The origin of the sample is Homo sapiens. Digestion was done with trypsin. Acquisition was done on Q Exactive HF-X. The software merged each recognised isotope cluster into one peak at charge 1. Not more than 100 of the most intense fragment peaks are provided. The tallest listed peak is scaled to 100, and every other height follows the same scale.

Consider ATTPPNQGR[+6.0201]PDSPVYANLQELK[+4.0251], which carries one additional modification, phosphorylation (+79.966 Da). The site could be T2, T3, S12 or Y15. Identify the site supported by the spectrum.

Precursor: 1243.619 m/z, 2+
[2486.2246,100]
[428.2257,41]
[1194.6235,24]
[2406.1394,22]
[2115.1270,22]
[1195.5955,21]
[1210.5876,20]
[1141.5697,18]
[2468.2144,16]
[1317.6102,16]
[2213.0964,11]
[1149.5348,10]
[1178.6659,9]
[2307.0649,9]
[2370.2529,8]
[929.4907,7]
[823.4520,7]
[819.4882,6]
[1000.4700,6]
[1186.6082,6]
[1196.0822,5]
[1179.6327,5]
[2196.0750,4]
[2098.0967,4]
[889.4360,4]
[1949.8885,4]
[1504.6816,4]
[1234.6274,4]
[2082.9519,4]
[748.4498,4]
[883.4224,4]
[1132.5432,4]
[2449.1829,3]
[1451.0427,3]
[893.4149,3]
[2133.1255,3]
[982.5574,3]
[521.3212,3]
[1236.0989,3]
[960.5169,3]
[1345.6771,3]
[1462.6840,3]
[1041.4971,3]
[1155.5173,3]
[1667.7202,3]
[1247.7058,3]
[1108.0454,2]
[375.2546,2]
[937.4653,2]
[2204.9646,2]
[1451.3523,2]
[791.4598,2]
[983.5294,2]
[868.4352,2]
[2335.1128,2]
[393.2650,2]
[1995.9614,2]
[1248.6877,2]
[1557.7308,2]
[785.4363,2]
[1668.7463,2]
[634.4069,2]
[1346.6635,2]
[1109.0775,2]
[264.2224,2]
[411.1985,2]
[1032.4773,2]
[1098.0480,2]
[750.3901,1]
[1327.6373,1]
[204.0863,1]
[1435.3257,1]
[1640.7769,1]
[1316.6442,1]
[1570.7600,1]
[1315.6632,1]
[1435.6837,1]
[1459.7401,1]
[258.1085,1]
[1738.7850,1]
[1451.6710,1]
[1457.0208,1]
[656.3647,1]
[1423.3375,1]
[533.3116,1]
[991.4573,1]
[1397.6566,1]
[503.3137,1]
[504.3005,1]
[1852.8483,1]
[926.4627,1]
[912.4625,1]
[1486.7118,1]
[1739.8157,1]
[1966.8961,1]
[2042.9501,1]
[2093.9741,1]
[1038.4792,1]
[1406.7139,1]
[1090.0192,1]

Fits S12, not Y15: y8 at 982.5574, y10 at 1178.6659 and b14 at 1504.6816. When tested against b9 at 929.4907, b11 at 1141.5697 and y19 at 2213.0964, the placement at S12 holds and the placement at T3 does not. For b9 at 929.4907, b11 at 1141.5697 and y19 at 2213.0964, S12 gives a match and placement on T2 gives none. S12 is the site: ATTPPNQGR[+6.0201]PDS[+79.9663]PVYANLQELK[+4.0251].

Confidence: 0.99
Fragment ions: 264.2224 y2; 375.2546 y3-H2O; 393.2650 y3; 503.3137 y4-H2O; 504.3005 y4-NH3; 521.3212 y4; 634.4069 y5; 748.4498 y6; 819.4882 y7; 912.4625 b9-NH3; 929.4907 b9; 982.5574 y8; 1038.4792 b19-H2O^2; 1098.0480 y19-H2O^2; 1141.5697 b11; 1178.6659 y10; 1194.6235 parent-H3PO4^2; 1210.5876 b12-H3PO4; 1234.6274 parent-H2O^2; 1247.7058 y11-H3PO4; 1345.6771 y11; 1406.7139 b14-H3PO4; 1504.6816 b14; 1557.7308 y13; 1738.7850 b16; 1852.8483 b17; 2093.9741 b19; 2115.1270 y19-H3PO4; 2196.0750 y19-NH3; 2213.0964 y19; 2486.2246 parent